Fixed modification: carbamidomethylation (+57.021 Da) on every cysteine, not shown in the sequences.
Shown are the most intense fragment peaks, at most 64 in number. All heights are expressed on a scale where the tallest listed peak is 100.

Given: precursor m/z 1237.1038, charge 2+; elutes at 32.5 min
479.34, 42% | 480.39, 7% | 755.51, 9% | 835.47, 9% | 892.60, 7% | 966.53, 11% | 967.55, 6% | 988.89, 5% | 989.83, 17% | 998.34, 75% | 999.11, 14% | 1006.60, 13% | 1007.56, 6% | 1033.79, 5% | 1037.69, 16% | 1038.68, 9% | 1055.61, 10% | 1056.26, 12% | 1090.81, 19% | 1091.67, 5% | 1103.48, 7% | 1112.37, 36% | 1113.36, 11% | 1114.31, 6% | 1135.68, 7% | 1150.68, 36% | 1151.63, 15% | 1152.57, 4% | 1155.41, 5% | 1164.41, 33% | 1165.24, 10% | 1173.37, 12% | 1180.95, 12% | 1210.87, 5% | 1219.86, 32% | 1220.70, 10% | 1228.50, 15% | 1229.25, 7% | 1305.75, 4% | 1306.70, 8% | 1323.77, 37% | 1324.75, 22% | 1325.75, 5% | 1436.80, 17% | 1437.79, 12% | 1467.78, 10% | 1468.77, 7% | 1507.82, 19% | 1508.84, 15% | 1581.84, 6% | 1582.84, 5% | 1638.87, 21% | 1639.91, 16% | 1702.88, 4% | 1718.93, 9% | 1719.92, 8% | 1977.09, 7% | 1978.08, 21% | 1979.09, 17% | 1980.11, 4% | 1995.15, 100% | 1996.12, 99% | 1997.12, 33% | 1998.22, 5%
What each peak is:
479.34 b4
480.39 b4 isotope
755.51 y6
835.47 b7
892.60 y7
966.53 b8
967.55 b8 isotope
998.34 y17 2+
1006.60 y8
1007.56 y8 isotope
1033.79 b18 2+
1037.69 b9
1038.68 b9 isotope
1055.61 y18 2+
1090.81 b19 2+
1112.37 y19 2+
1135.68 y9
1150.68 b10
1151.63 b10 isotope
1164.41 b20 2+
1180.95 y20 2+
1228.50 parent-H2O 2+
1305.75 y11-H2O
1306.70 y11-NH3
1323.77 y11
1324.75 y11 isotope
1436.80 y12
1437.79 y12 isotope
1467.78 b13
1468.77 b13 isotope
1507.82 y13
1508.84 y13 isotope
1581.84 b14
1582.84 b14 isotope
1638.87 y14
1639.91 y14 isotope
1718.93 b15
1977.09 y17-H2O
1978.08 y17-NH3
1979.09 y17-NH3 isotope
1995.15 y17
1996.12 y17 isotope
Peptide candidates:
* IHIDPCVMALSTENHSFLNFK (99%)
Modified residues: only the fixed ones
Formula: C110H169N29O32S2
Calculated monoisotopic mass: 2472.1930 Da
Precursor error: +0.0 ppm
Bonds covered: 15 of 20
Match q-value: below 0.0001
Precursor neutral mass: 2472.193 Da
Order not fixed by the main ion series: P5-V7, S11-T12, S16-L18

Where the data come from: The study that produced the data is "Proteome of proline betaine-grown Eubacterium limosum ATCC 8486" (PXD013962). Material from Eubacterium limosum was analysed. Sample conditions: strain: ATCC 8486; material: cells; medium: defined medium with 50 mM proline betaine; treatment: growth substrate proline betaine. Cleavage enzyme: trypsin. The instrument was Orbitrap Fusion. Low-resolution MS/MS; allow 0.5 m/z on fragment masses.